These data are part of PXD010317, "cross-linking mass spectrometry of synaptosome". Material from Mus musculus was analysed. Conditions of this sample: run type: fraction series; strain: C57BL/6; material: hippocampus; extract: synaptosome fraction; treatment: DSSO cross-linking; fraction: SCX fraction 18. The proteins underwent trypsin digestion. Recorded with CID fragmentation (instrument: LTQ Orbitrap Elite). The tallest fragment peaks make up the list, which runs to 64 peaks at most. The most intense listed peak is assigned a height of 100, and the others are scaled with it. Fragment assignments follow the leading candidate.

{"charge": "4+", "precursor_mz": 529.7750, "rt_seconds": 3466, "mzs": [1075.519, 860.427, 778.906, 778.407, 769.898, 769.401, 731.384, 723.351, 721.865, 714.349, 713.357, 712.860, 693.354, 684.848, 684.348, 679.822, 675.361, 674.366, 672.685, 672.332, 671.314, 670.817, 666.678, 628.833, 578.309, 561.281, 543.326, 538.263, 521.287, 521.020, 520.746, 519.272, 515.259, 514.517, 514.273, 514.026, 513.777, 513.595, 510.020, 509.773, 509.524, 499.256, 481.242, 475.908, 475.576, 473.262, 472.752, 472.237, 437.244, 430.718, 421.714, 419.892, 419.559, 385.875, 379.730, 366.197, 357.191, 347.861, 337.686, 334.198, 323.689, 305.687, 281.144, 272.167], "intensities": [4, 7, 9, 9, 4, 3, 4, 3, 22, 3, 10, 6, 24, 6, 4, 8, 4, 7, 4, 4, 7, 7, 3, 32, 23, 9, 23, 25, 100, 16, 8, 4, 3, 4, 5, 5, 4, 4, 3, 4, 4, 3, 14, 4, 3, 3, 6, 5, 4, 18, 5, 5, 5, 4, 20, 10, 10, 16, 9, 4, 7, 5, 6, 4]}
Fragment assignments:
| m/z | ion |
|---|---|
| 543.326 | y5 |
| 272.167 | y5 2+ |
| 379.730 | y7 2+ +SK |
| 437.244 | y8 2+ +D |
| 521.287 | y10 2+ +PA |
| 347.861 | y10 3+ |
| 578.309 | y11 2+ +N |
| 385.875 | y11 3+ |
| 628.833 | y12 2+ +T |
| 419.559 | y12 3+ |
| 693.354 | y13 2+ +E |
| 721.865 | y14 2+ +G |
| 778.407 | y15 2+ +L |
| 519.272 | y15 3+ |
| 561.281 | b5 |
| 281.144 | b5 2+ |
| 674.366 | b6 +L |
| 337.686 | b6 2+ |
| 731.384 | b7 +G |
| 366.197 | b7 2+ |
| 860.427 | b8 +E |
| 430.718 | b8 2+ |
| 481.242 | b9 2+ +T |
| 1075.519 | b10 +N |
| 538.263 | b10 2+ |
| 679.822 | b13 2+ +PAD |
| 684.348 | y13-H2O 2+ |
| 684.848 | y13-NH3 2+ |
| 712.860 | y14-H2O 2+ |
| 713.357 | y14-NH3 2+ |
| 769.401 | y15-H2O 2+ |
| 769.898 | y15-NH3 2+ |
| 357.191 | b7-H2O 2+ |
| 421.714 | b8-H2O 2+ |
| 472.237 | b9-H2O 2+ |
| 670.817 | b13-H2O 2+ |
| 671.314 | b13-NH3 2+ |
| 513.777 | precursor-CH4SO 4+ |
| 419.892 | y12 3+ isotope |
| 514.026 | precursor-CH4SO 4+ isotope |
| 514.273 | precursor-CH4SO 4+ 2nd isotope |
| 778.906 | y15 2+ isotope |
Peptide: TGRVM[Oxidation]LGETNPADSKPGTIR (confidence 0.99)
Theoretical neutral mass: 2115.0743 Da
Precursor mass error: -1.6 ppm
Matched intensity: 83%
Neutral mass: 2115.071 Da
Order taken from the database: T1-M5, P11-A12, S14-K15, P16-R20